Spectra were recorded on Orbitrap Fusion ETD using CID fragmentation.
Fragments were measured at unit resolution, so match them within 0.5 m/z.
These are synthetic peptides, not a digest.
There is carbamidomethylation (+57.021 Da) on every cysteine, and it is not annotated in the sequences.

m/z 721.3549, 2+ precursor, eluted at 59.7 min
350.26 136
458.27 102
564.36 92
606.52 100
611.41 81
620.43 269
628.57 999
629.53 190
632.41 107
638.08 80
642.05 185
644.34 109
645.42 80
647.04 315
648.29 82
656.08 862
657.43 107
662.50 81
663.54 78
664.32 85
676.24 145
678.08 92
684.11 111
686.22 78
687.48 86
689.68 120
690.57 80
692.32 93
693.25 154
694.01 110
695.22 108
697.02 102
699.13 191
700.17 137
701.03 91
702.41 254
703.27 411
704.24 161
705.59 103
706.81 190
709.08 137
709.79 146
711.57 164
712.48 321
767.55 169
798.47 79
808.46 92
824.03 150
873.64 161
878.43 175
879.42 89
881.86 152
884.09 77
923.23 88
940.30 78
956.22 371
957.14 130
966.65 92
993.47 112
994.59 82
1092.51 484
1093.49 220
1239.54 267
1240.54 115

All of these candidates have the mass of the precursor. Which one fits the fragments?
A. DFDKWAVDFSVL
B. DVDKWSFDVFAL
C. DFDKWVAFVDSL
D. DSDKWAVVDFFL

Chosen: B (DVDKWSFDVFAL). Matched b and y ion counts: 4 for A, 13 for B, 3 for C and 6 for D.

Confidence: very strong
Identified fragments: 350.26 [y3], 564.36 [y5], 711.57 [y6], 798.47 [y7], 458.27 [b4], 644.34 [b5], 878.43 [b7], 993.47 [b8], 1092.51 [b9], 1239.54 [b10], 656.08 [b11++], 712.48 [parent-H2O++], 879.42 [b7 13C], 994.59 [b8 13C], 1093.49 [b9 13C], 1240.54 [b10 13C]